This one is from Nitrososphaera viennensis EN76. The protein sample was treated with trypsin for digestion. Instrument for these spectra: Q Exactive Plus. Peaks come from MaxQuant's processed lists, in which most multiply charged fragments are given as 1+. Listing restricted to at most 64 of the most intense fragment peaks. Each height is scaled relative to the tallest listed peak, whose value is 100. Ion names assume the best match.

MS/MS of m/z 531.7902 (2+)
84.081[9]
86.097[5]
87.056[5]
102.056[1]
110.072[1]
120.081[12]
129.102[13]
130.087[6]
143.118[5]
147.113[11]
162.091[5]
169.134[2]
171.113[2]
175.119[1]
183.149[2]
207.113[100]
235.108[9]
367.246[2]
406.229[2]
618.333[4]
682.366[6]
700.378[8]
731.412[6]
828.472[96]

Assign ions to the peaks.
| m/z | ion |
|---|---|
| 84.081 | imm. K-NH3 |
| 86.097 | imm. L/I |
| 102.056 | imm. E |
| 120.081 | imm. F |
| 129.102 | y1-H2O |
| 130.087 | y1-NH3 |
| 147.113 | y1 |
| 207.113 | a2 |
| 235.108 | b2 |
| 367.246 | int. PLR |
| 406.229 | y6-NH3++ |
| 618.333 | y4 |
| 682.366 | int. PLRWE |
| 828.472 | y6 |

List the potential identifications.
1. SFPLRWEK | 99%

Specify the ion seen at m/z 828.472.
The peak at m/z 828.472 is the ion y6, which here means the last 6 residues (PLRWEK), charge 1+.

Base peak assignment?
m/z 207.113 is a2: the first 2 residues (SF), charge 1+, minus CO.

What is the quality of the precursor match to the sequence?
That is an error of 0.0 ppm, since the calculated m/z is 531.7902.